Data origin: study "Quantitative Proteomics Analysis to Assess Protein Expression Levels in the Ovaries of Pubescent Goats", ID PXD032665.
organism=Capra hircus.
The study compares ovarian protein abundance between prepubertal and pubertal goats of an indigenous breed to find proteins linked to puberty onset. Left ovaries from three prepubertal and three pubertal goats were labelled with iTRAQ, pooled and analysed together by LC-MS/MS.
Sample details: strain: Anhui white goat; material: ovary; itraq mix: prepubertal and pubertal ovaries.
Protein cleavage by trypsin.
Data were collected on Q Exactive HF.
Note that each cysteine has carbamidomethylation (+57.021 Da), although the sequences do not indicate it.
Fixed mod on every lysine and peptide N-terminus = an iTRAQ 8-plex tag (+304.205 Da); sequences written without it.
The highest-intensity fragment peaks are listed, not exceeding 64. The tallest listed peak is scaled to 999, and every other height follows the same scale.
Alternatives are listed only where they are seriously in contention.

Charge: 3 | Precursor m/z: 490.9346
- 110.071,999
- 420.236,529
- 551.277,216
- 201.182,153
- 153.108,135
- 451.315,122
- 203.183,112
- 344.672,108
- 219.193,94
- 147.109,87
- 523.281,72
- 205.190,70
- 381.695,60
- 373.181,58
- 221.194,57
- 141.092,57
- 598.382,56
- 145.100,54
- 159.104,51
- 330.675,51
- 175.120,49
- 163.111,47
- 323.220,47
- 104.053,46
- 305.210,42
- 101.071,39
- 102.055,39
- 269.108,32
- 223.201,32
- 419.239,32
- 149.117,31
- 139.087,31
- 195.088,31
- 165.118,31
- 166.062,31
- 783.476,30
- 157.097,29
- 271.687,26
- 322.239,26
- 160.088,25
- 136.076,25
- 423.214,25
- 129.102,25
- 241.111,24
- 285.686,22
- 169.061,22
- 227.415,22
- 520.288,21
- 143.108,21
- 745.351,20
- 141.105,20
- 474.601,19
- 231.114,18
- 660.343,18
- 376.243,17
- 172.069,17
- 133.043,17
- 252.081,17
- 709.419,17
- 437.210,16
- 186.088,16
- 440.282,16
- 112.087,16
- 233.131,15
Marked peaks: 451.315 is y1 +K; 598.382 is y2 +F; 420.236 is b1 +D; 551.277 is b2 +M; 344.672 is b3^2+ +H; 745.351 is b4 +G; 373.181 is b4^2+; 437.210 is b5^2+ +Q; 709.419 is y3-17; 523.281 is a2; 660.343 is a3; 186.088 is internal GQ; 195.088 is internal HG; 101.071 is Q immonium; 104.053 is M immonium; 110.071 is H immonium; 305.210 is tag ion
Proposed peptide: DMHGQFK
Confidence: 0.99
Runners-up: none
Modifications: only the fixed ones
Theoretical neutral mass: 1469.7910 Da
Precursor mass error: -6.2 ppm
Cleavages seen: 6 of 6
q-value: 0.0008
Order not fixed by the main ion series: none